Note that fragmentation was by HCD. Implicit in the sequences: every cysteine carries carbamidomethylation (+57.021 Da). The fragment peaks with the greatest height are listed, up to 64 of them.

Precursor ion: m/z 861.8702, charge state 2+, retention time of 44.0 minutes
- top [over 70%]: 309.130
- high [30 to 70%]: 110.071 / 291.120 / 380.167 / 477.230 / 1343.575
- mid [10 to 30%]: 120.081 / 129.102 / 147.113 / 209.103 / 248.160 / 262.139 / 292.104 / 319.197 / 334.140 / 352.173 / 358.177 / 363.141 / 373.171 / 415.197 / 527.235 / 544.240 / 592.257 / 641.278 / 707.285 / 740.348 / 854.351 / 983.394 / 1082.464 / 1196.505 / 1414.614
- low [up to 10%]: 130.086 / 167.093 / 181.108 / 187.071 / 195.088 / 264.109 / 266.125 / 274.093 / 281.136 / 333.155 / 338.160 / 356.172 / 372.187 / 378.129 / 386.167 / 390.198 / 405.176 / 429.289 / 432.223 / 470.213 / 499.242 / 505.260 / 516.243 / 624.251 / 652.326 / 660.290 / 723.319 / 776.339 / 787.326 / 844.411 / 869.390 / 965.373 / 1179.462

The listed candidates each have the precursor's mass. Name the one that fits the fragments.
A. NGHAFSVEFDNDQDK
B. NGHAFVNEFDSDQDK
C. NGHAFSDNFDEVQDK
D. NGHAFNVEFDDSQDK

Best fit: D
A count of matched b and y ions gives 10 for A, 16 for B, 10 for C and 19 for D.

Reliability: very strong, 99%
Fragment ions:
| m/z | ion |
|---|---|
| 110.071 | immonium H |
| 120.081 | immonium F |
| 129.102 | y1-H2O |
| 130.086 | y1-NH3 |
| 147.113 | y1 |
| 167.093 | int GH-CO |
| 181.108 | int HA-CO |
| 195.088 | int GH |
| 209.103 | int HA |
| 262.139 | y2 |
| 266.125 | int GHA |
| 281.136 | a3 |
| 291.120 | b3-H2O |
| 292.104 | b3-NH3 |
| 309.130 | b3 |
| 333.155 | int AFN |
| 352.173 | a4 |
| 356.172 | int HAF |
| 363.141 | b4-NH3 |
| 372.187 | y3-H2O |
| 373.171 | y3-NH3 |
| 378.129 | int FDD |
| 380.167 | b4 |
| 390.198 | y3 |
| 432.223 | int AFNV |
| 470.213 | int HAFN |
| 477.230 | y4 |
| 499.242 | a5 |
| 527.235 | b5 |
| 592.257 | y5 |
| 624.251 | b6-NH3 |
| 641.278 | b6 |
| 707.285 | y6 |
| 723.319 | b7-NH3 |
| 740.348 | b7 |
| 776.339 | y13++ |
| 854.351 | y7 |
| 869.390 | b8 |
| 983.394 | y8 |
| 1082.464 | y9 |
| 1196.505 | y10 |
| 1343.575 | y11 |
| 1414.614 | y12 |